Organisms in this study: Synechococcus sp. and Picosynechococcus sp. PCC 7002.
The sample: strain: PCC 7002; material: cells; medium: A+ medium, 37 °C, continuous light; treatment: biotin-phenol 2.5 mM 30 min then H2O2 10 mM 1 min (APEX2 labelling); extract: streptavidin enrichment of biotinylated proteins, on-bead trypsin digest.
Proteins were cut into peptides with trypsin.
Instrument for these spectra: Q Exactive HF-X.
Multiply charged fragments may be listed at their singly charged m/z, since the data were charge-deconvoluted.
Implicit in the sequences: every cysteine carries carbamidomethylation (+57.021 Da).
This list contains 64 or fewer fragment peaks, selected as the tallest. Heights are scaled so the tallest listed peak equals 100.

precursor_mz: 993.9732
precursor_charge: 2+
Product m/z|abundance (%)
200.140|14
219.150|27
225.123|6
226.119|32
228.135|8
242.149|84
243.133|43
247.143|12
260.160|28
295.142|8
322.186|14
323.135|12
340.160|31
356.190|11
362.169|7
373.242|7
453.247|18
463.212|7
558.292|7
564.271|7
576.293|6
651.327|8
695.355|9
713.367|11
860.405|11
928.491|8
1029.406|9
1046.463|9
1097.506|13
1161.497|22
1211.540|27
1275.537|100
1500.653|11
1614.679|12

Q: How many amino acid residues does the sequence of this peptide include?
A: The peptide has 16 residues.

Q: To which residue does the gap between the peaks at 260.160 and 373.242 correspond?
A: Observed difference: 113.082. Matching residue: leucine or isoleucine (L/I). Residue mass: 113.084.

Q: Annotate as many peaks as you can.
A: 260.160 (y2 +QL), 373.242 (y3 +I), 247.143 (b2 +FV), 362.169 (b3 +D), 463.212 (b4 +T), 576.293 (b5 +I), 713.367 (b6 +H), 860.405 (b7 +M[Oxidation]), 1046.463 (b8 +W), 1161.497 (b9 +D), 1275.537 (b10 +N), 1500.653 (b12 +PQ), 1614.679 (b13 +N), 242.149 (y2-H2O), 243.133 (y2-NH3), 558.292 (b5-H2O), 695.355 (b6-H2O), 1097.506 (b9-CH4SO), 1211.540 (b10-CH4SO), 219.150 (a2), 200.140 (NI-CO internal), 226.119 (PQ internal), 228.135 (NI internal), 340.160 (NPQ internal), 356.190 (QNI internal)

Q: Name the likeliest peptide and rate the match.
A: FVDTIHM[Oxidation]WDNPQNIQL
Chance of being right: 99%

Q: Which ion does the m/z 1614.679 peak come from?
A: It is b13 at m/z 1614.679: the first 13 residues (FVDTIHMWDNPQN), charge 1+.

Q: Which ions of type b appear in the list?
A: b2, b3, b4, b5, b6, b7, b8, b9, b10, b12 and b13.

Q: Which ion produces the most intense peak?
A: Ion b10 is the peak at m/z 1275.537: the first 10 residues (FVDTIHMWDN), charge 1+.